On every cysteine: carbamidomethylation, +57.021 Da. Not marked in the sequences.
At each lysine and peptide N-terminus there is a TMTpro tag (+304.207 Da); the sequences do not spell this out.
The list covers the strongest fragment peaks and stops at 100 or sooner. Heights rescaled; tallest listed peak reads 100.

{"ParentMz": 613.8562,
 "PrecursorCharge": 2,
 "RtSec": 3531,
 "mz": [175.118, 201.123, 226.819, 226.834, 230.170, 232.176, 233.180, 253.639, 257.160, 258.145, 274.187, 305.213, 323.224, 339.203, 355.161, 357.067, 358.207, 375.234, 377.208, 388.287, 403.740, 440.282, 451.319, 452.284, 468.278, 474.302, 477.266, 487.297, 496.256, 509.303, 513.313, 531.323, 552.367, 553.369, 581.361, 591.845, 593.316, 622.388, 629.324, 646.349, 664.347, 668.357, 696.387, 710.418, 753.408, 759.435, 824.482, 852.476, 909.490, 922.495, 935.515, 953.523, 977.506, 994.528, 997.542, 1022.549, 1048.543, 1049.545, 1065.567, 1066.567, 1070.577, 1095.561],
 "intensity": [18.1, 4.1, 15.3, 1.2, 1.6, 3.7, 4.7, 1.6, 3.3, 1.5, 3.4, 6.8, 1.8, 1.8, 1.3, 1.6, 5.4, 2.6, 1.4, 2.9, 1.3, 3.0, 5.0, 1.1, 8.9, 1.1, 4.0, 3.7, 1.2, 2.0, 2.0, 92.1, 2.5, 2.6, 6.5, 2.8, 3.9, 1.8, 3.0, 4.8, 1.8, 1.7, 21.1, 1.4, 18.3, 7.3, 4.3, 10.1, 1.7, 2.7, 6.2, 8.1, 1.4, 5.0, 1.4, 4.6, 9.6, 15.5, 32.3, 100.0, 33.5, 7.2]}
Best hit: YLDGVTVR, probability 99%
Chemical formula: C49[13C]7H92N12[15N]2O16 | Error: -1.0 ppm | Matched intensity: 46% | Bonds covered: 7 of 7 | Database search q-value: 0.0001 | Precursor neutral mass: 1225.698 Da | Order not fixed by the main ion series: none
Assignments: y1 = 175.12, internal-VT = 201.12, y2-NH3 = 257.16, internal-GVT = 258.15, y2 = 274.19, tag ion = 305.21, y3-NH3 = 358.21, y3 = 375.23, a1 = 440.28, b1 = 468.28, y4 = 474.30, y5-H2O = 513.31, y5 = 531.32, a2 = 553.37, b2 = 581.36, y6-NH3 = 629.32, y6 = 646.35, b3 = 696.39, b4 = 753.41, y7 = 759.44, a5 = 824.48, b5 = 852.48, b6-H2O = 935.52, b6 = 953.52

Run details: The digestion used trypsin. Instrument | Orbitrap Fusion Lumos.